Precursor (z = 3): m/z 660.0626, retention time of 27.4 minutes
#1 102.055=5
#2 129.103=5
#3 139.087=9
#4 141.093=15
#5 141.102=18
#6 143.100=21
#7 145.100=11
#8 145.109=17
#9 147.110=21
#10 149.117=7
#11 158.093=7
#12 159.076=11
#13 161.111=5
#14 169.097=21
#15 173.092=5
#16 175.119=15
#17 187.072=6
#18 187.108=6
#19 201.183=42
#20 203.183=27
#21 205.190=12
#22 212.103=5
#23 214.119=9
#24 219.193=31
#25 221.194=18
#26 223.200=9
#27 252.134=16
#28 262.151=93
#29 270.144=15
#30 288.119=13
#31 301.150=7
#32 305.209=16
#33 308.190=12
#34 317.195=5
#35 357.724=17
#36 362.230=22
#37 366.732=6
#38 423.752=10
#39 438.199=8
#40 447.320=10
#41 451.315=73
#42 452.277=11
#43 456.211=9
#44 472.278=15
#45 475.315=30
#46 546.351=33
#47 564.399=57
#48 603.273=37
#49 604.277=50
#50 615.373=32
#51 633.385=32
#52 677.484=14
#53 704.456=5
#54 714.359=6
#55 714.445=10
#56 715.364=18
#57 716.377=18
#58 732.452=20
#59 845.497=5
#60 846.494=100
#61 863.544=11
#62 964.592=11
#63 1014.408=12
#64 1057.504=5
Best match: (itraq8)-GIASVNPATGEILK(itraq8)
Est. probability: 99%
Modified residues: an iTRAQ 8-plex tag on the N-terminus and an iTRAQ 8-plex tag on K14 | Molecular formula: C74[13C]14H152N22[15N]2O26 | Theoretical neutral mass: 1977.1720 Da | Backbone bonds with an ion: 11 of 13 | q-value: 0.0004 | Organism: Microcystis aeruginosa | Residues whose order the peaks leave open: P7-A8, G10-E11
Annotation: 102.055 -> Imm-E | 252.134 -> internal PAT-H2O | 270.144 -> internal PAT | 288.119 -> internal TGE | 301.150 -> internal SVN | 305.209 -> cleaved tag | 362.230 -> b1 | 447.320 -> a2 | 451.315 -> y1 | 475.315 -> b2 | 546.351 -> b3 | 564.399 -> y2 | 615.373 -> b4-H2O | 633.385 -> b4 | 677.484 -> y3 | 704.456 -> a5 | 714.445 -> b5-H2O | 732.452 -> b5 | 846.494 -> b6 | 863.544 -> y5 | 964.592 -> y6

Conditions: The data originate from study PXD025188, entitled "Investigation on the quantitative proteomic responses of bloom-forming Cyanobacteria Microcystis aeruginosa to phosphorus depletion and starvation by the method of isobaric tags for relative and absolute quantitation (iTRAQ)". The origin of the sample is Microcystis aeruginosa. The sample: strain: FACHB-905; material: cells; medium: BG-11 with varied phosphorus; time: 7 days; mixed conditions: phosphorus 5.4 mg/L (2 replicates), 0.054 mg/L (3 replicates), 0 mg/L (3 replicates); fraction: SCX fraction 5. The peptides come from proteins digested with trypsin. Mass spectrometer: Q Exactive HF. Fragmentation method: HCD.